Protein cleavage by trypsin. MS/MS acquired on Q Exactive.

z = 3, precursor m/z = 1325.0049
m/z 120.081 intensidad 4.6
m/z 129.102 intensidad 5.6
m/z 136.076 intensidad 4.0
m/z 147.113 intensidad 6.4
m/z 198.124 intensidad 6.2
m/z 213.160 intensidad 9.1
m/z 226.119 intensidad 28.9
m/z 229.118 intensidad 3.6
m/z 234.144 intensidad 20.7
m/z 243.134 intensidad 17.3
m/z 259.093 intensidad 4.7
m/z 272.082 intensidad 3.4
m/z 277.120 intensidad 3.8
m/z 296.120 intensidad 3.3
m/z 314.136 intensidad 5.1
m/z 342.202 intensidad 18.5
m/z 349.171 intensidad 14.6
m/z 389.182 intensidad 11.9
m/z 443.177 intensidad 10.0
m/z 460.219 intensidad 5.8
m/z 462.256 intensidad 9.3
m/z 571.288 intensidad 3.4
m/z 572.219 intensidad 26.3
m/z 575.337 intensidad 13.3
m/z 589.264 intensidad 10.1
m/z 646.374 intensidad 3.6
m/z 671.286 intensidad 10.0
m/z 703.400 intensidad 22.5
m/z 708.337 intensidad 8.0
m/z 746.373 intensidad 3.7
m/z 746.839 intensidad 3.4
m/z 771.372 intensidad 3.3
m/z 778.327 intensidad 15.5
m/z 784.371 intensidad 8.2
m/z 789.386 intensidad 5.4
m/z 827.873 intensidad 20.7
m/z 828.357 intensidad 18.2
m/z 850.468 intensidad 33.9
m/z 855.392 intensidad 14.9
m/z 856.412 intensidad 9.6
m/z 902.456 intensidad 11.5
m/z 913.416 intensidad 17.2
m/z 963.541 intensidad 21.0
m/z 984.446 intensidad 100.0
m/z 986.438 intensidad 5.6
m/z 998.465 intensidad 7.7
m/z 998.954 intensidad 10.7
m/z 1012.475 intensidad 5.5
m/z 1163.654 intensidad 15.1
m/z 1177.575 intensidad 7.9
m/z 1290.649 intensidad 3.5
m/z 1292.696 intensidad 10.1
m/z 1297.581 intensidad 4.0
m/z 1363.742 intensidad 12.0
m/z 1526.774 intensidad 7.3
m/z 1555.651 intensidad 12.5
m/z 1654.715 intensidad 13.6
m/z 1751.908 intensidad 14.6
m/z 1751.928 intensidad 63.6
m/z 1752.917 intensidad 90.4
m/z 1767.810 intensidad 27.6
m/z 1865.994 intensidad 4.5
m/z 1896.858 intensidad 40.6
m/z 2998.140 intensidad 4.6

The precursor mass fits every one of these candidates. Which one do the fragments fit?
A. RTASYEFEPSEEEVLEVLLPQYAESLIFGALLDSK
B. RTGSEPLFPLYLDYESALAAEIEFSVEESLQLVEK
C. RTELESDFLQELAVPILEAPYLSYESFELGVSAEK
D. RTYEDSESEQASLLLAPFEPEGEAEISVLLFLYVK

Answer A: RTASYEFEPSEEEVLEVLLPQYAESLIFGALLDSK. Per candidate, the matched b and y ions number 24 for A, 1 for B, 2 for C and 1 for D.

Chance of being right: 0.99
Matched peaks: [(147.113, "y1"), (234.144, "y2"), (349.171, "y3"), (462.256, "y4"), (575.337, "y5"), (646.374, "y6"), (703.400, "y7"), (850.468, "y8"), (963.541, "y9"), (1163.654, "y11"), (1292.696, "y12"), (1363.742, "y13"), (1751.928, "y16"), (708.337, "b6"), (855.392, "b7"), (984.446, "b8"), (1297.581, "b11"), (1555.651, "b13"), (778.327, "b13^2"), (1654.715, "b14"), (827.873, "b14^2"), (1767.810, "b15"), (1896.858, "b16"), (998.465, "b17^2"), (129.102, "y1-H2O"), (198.124, "internal PQ-CO"), (213.160, "internal VL"), (226.119, "internal PQ"), (229.118, "internal EV"), (243.134, "internal LE"), (259.093, "internal EE"), (277.120, "internal EF"), (314.136, "internal EPS"), (342.202, "internal EVL"), (389.182, "internal PQY"), (443.177, "internal EPSE"), (460.219, "internal PQYA"), (572.219, "internal PSEEE"), (589.264, "internal PQYAE"), (671.286, "internal PSEEEV"), (120.081, "imm(F)"), (136.076, "imm(Y)"), (1752.917, "y16 iso1")]